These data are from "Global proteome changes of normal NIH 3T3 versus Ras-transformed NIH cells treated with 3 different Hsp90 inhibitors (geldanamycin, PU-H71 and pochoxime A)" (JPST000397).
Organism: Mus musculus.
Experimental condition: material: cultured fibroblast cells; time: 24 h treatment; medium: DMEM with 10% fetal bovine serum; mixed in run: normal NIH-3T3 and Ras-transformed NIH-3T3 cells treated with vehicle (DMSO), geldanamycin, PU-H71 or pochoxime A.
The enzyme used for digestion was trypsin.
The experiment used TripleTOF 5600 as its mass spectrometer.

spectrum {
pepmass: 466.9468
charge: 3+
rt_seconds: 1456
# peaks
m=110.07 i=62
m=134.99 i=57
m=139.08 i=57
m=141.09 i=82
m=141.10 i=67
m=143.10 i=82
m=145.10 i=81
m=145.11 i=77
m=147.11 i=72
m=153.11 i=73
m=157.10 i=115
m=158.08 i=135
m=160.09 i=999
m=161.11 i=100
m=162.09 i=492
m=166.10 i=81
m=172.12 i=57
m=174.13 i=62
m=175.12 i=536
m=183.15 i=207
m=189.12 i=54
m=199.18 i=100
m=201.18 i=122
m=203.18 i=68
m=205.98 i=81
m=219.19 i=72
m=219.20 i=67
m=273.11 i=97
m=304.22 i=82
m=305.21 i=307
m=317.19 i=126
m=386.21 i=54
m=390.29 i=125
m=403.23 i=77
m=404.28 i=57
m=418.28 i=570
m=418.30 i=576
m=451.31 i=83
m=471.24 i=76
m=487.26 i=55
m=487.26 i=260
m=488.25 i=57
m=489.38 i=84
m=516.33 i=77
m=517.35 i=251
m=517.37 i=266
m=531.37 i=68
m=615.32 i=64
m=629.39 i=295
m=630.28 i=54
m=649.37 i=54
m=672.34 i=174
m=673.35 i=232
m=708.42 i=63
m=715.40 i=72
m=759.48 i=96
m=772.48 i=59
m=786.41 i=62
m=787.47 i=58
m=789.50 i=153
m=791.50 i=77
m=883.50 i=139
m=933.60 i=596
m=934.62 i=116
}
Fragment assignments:
175.12: y1+
487.26: y4+
615.32: y5+
672.34: y6+
418.30: b1+
517.37: b2+
390.29: a1+
489.38: a2+
305.21: intact tag
Candidate sequences: {"[+304.2054]-IVPIGQPSQR": 0.99}
Modified residues: an iTRAQ 8-plex tag on the N-terminus
Elemental formula: C55[13C]7H107N18[15N]O17
Monoisotopic mass: 1397.8298 Da
Precursor error: -8.0 ppm
Explained intensity: 24%
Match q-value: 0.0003
Source protein: Tensin-1 (Tns1, E9Q0S6)
Location: 325-334
Precursor neutral mass: 1397.819 Da
Stretches of unproven order: P3-I4, P7-Q9